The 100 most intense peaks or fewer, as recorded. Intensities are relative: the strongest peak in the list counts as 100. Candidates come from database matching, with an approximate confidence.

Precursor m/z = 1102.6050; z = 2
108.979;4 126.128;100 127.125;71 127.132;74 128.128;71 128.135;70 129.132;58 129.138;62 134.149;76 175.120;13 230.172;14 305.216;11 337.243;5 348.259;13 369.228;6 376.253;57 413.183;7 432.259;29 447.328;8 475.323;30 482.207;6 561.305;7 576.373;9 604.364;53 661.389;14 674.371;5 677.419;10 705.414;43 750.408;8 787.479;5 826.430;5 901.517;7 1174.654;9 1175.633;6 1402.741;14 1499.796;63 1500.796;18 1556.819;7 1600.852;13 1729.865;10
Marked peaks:
175.12 y1 +R
432.26 y4 +GLS
561.31 y5 +E
787.48 y7 +LL
901.52 y8 +N
1174.65 y11 +SSV
1402.74 y13 +PM
1499.80 y14 +P
750.41 y14²⁺
1600.85 y15 +T
1729.87 y16 +E
376.25 b1 +[TMTpro]-A
475.32 b2 +V
604.36 b3 +E
705.41 b4 +T
348.26 a1
447.33 a2
576.37 a3
677.42 a4
305.22 tag ion
126.13 reporter
127.13 reporter
127.13 reporter
128.13 reporter
128.14 reporter
129.13 reporter
129.14 reporter
134.15 reporter
1500.80 y14 M+1
Candidates, best first:
1. [TMTpro]-AVETPPMSSVNLLEGLSR (confidence 0.99)
Formula: C89[13C]7H163N23[15N]2O31S | Intensity explained: 93% | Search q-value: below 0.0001 | Organism: Mus musculus | Stretches of unproven order: P6-M7, S8-V10, G15-S17

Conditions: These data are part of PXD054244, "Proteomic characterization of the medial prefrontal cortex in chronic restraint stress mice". Sample origin: Mus musculus. Sample conditions: material: medial prefrontal cortex. The protease used was trypsin. Mass spectrometer: Orbitrap Fusion Lumos.